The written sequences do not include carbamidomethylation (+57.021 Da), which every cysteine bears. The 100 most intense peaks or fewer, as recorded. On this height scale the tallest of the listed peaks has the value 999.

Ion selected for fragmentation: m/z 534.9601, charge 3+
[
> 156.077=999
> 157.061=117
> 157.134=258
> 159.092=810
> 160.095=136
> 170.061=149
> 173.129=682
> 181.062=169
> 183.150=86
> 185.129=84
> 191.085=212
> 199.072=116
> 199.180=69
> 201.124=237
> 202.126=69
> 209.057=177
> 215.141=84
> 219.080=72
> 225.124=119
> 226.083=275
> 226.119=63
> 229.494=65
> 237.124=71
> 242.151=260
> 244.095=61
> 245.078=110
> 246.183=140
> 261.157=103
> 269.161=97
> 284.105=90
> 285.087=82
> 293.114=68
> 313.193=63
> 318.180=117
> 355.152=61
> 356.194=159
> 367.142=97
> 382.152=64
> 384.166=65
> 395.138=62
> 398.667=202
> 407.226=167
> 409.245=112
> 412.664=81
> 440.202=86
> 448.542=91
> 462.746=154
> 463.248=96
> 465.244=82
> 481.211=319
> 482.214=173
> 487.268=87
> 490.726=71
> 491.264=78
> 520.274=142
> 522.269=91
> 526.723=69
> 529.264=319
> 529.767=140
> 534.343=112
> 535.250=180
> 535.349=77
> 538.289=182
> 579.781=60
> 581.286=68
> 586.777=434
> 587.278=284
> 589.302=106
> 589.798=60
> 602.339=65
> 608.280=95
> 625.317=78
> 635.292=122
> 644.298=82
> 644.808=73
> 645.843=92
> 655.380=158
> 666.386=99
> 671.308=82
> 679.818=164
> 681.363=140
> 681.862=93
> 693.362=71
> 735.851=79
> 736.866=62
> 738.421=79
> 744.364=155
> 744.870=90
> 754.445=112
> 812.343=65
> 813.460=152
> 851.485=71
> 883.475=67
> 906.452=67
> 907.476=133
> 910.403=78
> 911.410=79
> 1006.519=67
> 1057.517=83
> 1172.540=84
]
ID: LQALDGNHVSLVSLH
Probability correct: 99%
Alternative assignments: none
Modifications: none
Formula: C70H115N21O22
Theoretical neutral mass: 1601.8526 Da
Precursor error: +3.7 ppm
Matched intensity: 18%
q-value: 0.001
Residues whose order the peaks leave open: L1-Q2, D5-H8, S10-V12
Ion assignments: y1 at 156.077, b2-17 at 225.124, b2 at 242.151, y2 at 269.161, y3 at 356.194, b4-17 at 409.245, y11^2+ at 589.302, y11^2+ M+1 at 589.798, y12^2+ at 645.843, y6 at 655.380, y13^2+ at 681.363, y13^2+ M+1 at 681.862, y7 at 754.445

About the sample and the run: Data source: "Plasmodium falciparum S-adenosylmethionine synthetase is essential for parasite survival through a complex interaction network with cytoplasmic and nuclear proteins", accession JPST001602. Experimental condition: organism: Plasmodium falciparum; strain: NF54; extract: streptavidin pull-down of biotinylated proteins; method: nanoLC-MS/MS Orbitrap Exploris 480 DDA positive mode. Proteolytic enzyme: trypsin. These are HCD spectra.